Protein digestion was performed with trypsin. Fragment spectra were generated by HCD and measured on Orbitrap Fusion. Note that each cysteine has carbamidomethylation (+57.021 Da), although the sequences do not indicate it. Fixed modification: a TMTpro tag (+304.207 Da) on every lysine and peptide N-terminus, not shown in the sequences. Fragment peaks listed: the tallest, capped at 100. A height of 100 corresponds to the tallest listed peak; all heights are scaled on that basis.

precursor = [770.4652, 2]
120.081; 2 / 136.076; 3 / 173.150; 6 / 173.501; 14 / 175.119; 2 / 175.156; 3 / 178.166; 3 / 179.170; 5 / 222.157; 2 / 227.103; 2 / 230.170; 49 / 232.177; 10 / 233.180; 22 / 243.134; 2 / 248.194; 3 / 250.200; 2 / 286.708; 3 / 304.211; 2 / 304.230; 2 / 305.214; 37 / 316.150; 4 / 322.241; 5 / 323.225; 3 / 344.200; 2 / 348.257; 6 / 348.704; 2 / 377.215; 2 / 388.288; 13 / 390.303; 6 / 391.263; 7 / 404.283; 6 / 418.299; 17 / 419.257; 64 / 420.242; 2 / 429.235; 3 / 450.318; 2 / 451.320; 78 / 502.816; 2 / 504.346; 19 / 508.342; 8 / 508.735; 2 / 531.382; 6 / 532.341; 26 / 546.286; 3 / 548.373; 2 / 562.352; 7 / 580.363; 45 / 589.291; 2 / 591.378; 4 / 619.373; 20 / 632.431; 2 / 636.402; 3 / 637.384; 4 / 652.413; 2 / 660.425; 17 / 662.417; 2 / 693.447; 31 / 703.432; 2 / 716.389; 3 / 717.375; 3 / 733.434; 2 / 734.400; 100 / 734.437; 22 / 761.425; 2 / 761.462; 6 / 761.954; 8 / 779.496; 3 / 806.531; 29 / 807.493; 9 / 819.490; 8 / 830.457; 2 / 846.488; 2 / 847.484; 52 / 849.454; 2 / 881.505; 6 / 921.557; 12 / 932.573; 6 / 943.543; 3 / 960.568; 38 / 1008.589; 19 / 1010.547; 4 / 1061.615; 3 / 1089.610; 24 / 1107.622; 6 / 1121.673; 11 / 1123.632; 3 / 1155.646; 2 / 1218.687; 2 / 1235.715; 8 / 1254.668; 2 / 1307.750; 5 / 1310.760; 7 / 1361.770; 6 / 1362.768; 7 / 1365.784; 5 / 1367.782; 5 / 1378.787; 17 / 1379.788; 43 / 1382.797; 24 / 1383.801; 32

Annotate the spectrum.
243.134 internal-LE, 305.214 cleaved tag, 316.150 internal-LSD, 391.263 a1, 419.257 b1, 429.235 internal-LSDL, 451.320 y1, 504.346 a2, 532.341 b2, 562.352 y2-H2O, 580.363 y2, 591.378 a3, 619.373 b3, 693.447 y3, 716.389 b4-H2O, 717.375 b4-NH3, 734.400 b4, 761.462 prec-H2O++, 761.954 prec-NH3++, 806.531 y4, 819.490 a5, 830.457 b5-NH3, 847.484 b5, 921.557 y5, 932.573 a6, 943.543 b6-NH3, 960.568 b6, 1008.589 y6, 1061.615 a7, 1089.610 b7, 1121.673 y7

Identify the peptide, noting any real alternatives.
NLSDLLEK [99%]